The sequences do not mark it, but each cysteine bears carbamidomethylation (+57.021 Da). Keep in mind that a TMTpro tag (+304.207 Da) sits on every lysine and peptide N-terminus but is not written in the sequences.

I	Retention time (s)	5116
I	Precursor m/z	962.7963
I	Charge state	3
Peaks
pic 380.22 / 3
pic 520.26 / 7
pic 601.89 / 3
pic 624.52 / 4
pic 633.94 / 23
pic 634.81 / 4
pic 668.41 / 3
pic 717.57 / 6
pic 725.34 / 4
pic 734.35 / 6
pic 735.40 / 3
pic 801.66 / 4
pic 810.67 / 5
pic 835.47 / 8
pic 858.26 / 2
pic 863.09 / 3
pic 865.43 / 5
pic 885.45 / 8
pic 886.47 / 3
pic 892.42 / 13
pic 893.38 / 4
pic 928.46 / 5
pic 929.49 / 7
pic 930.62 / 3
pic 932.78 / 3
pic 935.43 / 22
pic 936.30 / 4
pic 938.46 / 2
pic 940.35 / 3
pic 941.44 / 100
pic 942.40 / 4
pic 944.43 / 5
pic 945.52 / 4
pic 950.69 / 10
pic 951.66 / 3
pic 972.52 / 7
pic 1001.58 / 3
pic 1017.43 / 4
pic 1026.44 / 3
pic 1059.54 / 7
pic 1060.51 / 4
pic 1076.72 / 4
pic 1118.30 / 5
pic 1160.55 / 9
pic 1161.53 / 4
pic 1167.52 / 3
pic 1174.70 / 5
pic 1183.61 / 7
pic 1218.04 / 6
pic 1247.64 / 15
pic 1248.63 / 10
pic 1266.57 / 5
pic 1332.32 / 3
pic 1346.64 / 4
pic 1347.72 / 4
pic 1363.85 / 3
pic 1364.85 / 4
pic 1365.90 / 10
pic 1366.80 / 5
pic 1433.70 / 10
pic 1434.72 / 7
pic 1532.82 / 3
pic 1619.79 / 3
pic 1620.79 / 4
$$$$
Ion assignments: 520.26 is y6, 734.35 is y8, 835.47 is y9, 972.52 is y10, 1059.54 is y11, 1160.55 is y12, 1247.64 is y13, 624.52 is y13++, 1346.64 is y14, 1433.70 is y15, 717.57 is y15++, 1532.82 is y16, 1619.79 is y17, 725.34 is b4, 885.45 is b5, 1167.52 is b8, 1266.57 is b9, 633.94 is b9++, 1076.72 is b18++, 1183.61 is b20++, 938.46 is b6-H2O, 1620.79 is b13-H2O, 928.46 is a6, 735.40 is y8 isotope, 886.47 is b5 isotope, 1060.51 is y11 isotope, 1161.53 is y12 isotope, 1347.72 is y14 isotope
Interpretation: M(ox)SGECAPNVSVSVSTSHTTISGGGSR isolated at M+1
P(correct): 85%
Modifications: oxidation on M1 | Calculated mass: 2884.3616 Da | Intensity explained: 37% | From protein: Keratin, type II cytoskeletal 1 (KRT1, P04264) | Organism: Homo sapiens | Precursor neutral mass: 2885.367 Da (M+1 peak) | Order not fixed by the main ion series: M1-E4, A6-N8, T19-I20, S21-R26

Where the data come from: Species sampled: Homo sapiens. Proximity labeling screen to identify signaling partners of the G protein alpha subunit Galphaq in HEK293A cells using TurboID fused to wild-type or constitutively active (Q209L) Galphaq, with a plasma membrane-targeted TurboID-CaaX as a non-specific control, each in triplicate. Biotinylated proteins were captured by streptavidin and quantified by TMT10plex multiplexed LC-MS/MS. Experimental condition: strain: HEK293A; material: cells; extract: streptavidin pulldown of biotinylated proteins; multiplexed conditions: Galphaq(Q209L)-TurboID, Galphaq(wild type)-TurboID, TurboID-CaaX control. Proteins were cut into peptides with trypsin. Instrument: Orbitrap Fusion (fragmentation by CID). Fragment tolerance: 0.5 m/z.